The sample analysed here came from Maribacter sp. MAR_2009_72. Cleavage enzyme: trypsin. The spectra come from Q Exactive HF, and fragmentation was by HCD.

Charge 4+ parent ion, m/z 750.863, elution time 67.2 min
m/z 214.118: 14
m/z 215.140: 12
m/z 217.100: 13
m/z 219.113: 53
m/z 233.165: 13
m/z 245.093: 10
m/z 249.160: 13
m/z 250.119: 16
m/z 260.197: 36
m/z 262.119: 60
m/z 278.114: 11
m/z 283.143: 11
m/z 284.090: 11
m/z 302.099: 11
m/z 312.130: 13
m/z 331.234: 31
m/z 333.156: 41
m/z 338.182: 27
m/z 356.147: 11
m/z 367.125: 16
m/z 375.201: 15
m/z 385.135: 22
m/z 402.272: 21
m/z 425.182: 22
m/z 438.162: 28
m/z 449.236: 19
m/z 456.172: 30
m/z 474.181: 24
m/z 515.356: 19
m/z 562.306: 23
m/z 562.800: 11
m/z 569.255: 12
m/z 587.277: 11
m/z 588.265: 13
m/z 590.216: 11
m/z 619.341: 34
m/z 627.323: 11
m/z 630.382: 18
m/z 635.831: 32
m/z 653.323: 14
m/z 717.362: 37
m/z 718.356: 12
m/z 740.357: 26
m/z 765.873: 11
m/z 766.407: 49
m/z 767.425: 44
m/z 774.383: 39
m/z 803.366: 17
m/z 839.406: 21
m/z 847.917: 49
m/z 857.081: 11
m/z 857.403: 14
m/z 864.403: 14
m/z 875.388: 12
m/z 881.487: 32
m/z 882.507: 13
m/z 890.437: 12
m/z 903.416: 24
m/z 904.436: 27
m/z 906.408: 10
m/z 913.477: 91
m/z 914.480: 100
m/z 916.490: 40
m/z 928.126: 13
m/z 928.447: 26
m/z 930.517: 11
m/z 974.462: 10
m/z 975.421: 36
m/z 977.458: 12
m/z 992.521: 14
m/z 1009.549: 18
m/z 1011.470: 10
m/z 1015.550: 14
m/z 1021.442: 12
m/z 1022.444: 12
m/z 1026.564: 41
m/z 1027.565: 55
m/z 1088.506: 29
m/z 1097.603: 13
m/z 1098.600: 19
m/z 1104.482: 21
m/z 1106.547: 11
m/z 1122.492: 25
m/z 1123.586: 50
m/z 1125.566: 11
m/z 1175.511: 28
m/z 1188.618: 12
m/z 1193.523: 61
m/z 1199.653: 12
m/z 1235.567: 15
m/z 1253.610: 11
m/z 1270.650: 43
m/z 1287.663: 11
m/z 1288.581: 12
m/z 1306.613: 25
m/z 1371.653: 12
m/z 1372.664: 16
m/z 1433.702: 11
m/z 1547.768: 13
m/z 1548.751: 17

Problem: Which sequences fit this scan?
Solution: AFNVSSHYDTAIFNYFNQNHDLAALK
Estimated confidence: 0.99

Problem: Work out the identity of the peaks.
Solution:
m/z 1193.523: b11
m/z 219.113: b2
m/z 1123.586: y10
m/z 847.917: y14^2
m/z 1270.650: y11
m/z 333.156: b3
m/z 774.383: y13^2
m/z 717.362: y12^2
m/z 260.197: y2
m/z 635.831: y11^2
m/z 881.487: y8
m/z 331.234: y3
m/z 1175.511: b11-H2O
m/z 1122.492: b10
m/z 1306.613: b12
m/z 425.182: int. FNY
m/z 839.406: y14-NH3^2
m/z 402.272: y4
m/z 1104.482: b10-H2O
m/z 515.356: y5
m/z 630.382: y6
m/z 1009.549: y9
m/z 375.201: y10^3
m/z 992.521: y9-NH3
m/z 1547.768: y13
m/z 928.126: y24^3
m/z 312.130: int. SSH
m/z 588.265: b11-H2O^2
m/z 1288.581: b12-H2O
m/z 1022.444: b9+i
m/z 1021.442: b9
m/z 1253.610: y11-NH3
m/z 765.873: y13-NH3^2
m/z 1433.702: y12
m/z 857.081: y22^3
m/z 1106.547: y10-NH3
m/z 627.323: y11-NH3^2
m/z 906.408: b8

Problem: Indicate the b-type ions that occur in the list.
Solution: b2, b3, b8, b9, b10, b11 and b12.

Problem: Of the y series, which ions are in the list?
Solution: y2, y3, y4, y5, y6, y8, y9, y10, y11, y12, y13, y14, y22 and y24.